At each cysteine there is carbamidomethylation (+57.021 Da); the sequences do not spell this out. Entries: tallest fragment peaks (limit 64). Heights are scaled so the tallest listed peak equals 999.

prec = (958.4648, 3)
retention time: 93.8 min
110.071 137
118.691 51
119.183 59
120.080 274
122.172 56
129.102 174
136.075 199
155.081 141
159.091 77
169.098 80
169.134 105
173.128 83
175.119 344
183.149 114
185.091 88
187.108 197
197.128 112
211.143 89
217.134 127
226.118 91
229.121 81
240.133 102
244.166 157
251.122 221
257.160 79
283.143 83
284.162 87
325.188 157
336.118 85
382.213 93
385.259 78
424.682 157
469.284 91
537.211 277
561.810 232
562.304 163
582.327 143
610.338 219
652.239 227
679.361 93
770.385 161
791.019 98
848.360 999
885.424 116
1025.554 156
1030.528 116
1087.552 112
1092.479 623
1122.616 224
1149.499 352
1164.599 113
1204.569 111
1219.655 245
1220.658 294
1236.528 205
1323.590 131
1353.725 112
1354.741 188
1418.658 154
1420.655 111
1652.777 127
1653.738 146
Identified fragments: 175.119 = y1 +R; 537.211 = y4 +SCD; 652.239 = y5 +D; 848.360 = y7 +PV; 424.682 = y7²⁺; 1092.479 = y9 +PF; 1149.499 = y10 +G; 1236.528 = y11 +S; 187.108 = b2 +SV; 169.098 = b2-H2O; 284.162 = internal SPV; 325.188 = internal PLN; 582.327 = internal PLNGLS; 120.080 = Imm-F
Rank 1: SVLPLNGLSPVQEESSSGPFPVDSCDR
Confidence: fairly confident, 90%
Modified residues: only the fixed ones | Molecular formula: C122H193N33O45S | Calculated mass: 2872.3549 Da | Precursor error: +6.1 ppm | Intensity explained: 40% | Protein match: Transmembrane protein (TGME49_206540, S8F8P1) | Protein positions: 12-38 | Organism: Toxoplasma gondii
Probably mixed in: RAAAVADDIFGSEDFSPPPMNVAGAPLR (3+, m/z 957.81): 770.385 = b8; 1025.554 = y10; 1030.528 = b10; 1087.552 = b11; 1122.616 = y11; 1219.655 = y12; 1418.658 = b14

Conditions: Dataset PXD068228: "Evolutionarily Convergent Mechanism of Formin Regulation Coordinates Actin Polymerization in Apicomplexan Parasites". Sample from Toxoplasma gondii ME49. Sample conditions: strain: ME49; extract: in-gel tryptic digest. The digest was prepared with trypsin. Acquisition instrument: Orbitrap Eclipse.